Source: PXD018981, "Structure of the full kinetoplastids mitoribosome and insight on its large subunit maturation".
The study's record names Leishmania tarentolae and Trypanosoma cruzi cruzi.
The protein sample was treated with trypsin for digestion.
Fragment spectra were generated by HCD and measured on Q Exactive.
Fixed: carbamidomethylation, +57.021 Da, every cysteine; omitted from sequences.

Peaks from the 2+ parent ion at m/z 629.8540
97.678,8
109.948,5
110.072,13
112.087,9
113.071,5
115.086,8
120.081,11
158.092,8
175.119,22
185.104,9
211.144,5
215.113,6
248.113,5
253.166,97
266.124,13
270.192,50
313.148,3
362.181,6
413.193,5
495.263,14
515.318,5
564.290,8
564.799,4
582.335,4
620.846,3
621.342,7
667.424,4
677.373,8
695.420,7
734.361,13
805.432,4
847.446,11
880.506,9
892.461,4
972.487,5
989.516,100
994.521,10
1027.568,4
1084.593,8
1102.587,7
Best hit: IRPSQIGQFGR
Reliability: 99%
Elemental formula: C55H91N19O15
Error: -0.6 ppm
Intensity explained: 77%
Source protein: A-kinase anchor protein 7-like phosphoesterase domain-containing protein (LtaPh_3207000, A0A640KNW8)
Taxon: Leishmania tarentolae
Precursor neutral mass: 1257.693 Da
Order not fixed by the main ion series: I1-R2, G7-Q8
Peak annotations:
y9+: 989.516
b2-NH3+: 253.166
b2+: 270.192
y1+: 175.119
y9++: 495.263
immonium F: 120.081
b8+: 880.506
immonium R-NH3: 112.087
y1-NH3+: 158.092
y5+: 564.290
b10+: 1084.593
y6+: 677.373
b6+: 695.420
precursor-NH3++: 621.342
y3-NH3+: 362.181
y2-NH3+: 215.113
y9-NH3+: 972.487
b5+: 582.335
b9+: 1027.568
y7+: 805.432
a6+: 667.424
y10-NH3++: 564.799
y8+: 892.461
int. PSQ: 313.148
precursor-H2O++: 620.846